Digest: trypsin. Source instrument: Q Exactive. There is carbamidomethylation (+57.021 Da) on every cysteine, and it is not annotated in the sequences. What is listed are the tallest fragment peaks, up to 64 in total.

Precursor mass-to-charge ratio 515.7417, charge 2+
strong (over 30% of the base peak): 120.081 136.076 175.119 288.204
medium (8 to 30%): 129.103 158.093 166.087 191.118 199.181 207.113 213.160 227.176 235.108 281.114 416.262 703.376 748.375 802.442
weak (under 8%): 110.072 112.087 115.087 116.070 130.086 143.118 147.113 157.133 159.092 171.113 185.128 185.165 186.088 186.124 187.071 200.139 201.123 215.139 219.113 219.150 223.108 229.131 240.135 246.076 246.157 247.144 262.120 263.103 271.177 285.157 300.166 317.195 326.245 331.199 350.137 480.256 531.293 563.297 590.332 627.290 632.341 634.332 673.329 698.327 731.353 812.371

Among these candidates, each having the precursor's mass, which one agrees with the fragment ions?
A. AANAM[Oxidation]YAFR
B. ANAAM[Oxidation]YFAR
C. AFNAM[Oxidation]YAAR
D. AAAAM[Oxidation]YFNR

Answer: C

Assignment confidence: 99%
Matched peaks:
175.119 → y1
246.157 → y2
317.195 → y3
480.256 → y4
627.290 → y5
698.327 → y6
812.371 → y7
219.113 → b2
158.093 → y1-NH3
229.131 → y2-NH3
300.166 → y3-NH3
563.297 → y5-CH4SO
634.332 → y6-CH4SO
748.375 → y7-CH4SO
191.118 → a2
112.087 → R-NH3 immonium
120.081 → F immonium
136.076 → Y immonium